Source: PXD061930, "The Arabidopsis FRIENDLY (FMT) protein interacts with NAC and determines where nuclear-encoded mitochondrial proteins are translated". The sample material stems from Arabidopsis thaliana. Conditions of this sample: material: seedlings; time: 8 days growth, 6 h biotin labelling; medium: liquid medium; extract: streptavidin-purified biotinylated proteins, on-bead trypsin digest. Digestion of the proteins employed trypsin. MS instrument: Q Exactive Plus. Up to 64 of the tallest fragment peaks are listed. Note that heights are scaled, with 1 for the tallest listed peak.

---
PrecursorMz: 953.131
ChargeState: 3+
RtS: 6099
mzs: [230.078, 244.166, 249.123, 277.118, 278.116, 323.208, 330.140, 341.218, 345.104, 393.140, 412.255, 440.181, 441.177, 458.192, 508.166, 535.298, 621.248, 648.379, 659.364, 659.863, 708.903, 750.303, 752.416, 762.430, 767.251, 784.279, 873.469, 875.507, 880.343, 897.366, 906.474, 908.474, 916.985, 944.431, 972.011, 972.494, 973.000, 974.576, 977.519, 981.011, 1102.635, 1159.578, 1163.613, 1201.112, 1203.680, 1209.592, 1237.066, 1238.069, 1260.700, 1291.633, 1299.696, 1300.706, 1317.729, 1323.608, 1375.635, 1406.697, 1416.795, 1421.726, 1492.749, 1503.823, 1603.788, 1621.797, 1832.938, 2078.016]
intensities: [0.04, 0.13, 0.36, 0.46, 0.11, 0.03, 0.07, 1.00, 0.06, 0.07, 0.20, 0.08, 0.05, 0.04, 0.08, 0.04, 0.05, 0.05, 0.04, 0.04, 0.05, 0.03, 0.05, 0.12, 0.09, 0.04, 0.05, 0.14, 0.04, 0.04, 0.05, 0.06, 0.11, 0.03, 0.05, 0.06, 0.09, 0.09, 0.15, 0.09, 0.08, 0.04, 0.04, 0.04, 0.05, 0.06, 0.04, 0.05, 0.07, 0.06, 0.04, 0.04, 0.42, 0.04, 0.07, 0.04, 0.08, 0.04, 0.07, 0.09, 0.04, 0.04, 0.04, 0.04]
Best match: FEYNDDLQSGGQSVGGTQVLNHVAPPK
Confidence: secure
PTMs: none; Chemical formula: C124H189N35O43; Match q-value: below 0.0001; Precursor neutral mass: 2856.371 Da; Order not shown by the fragments: F1-E2, N4-D6, G10-Q12, H22-V23, P26-K27
Matched peaks: 341.22 = y(3) | 277.12 = b(2) | 1317.73 = y(13) | 249.12 = a(2) | 412.26 = y(4) | 875.51 = y(8) | 244.17 = y(2) | 762.43 = y(7) | 916.99 = y(19)++ | 767.25 = b(6)-NH3 | 1503.82 = y(15) | 973.00 = y(20)-NH3++ isotope | 974.58 = y(9) | 981.01 = y(20)++ | 440.18 = b(3) | 1416.80 = y(14) | 508.17 = internal YNDD | 1102.64 = y(10) | 1260.70 = y(12) | 393.14 = internal YND | 330.14 = internal QSGG | 345.10 = internal NDD | 1209.59 = y(24)++ | 908.47 = y(19)-NH3++ | 972.49 = y(20)-NH3++ | 873.47 = y(18)++ | 752.42 = y(15)++ | 1203.68 = y(11) | 972.01 = y(20)-H2O++ | 648.38 = y(6) | 708.90 = y(14)++ | 897.37 = b(7) | 1832.94 = y(19) | 1300.71 = y(13)-NH3 | 659.86 = y(13)++ isotope | 230.08 = internal ND | 784.28 = b(6) | 659.36 = y(13)++ | 880.34 = b(7)-NH3 | 323.21 = y(3)-H2O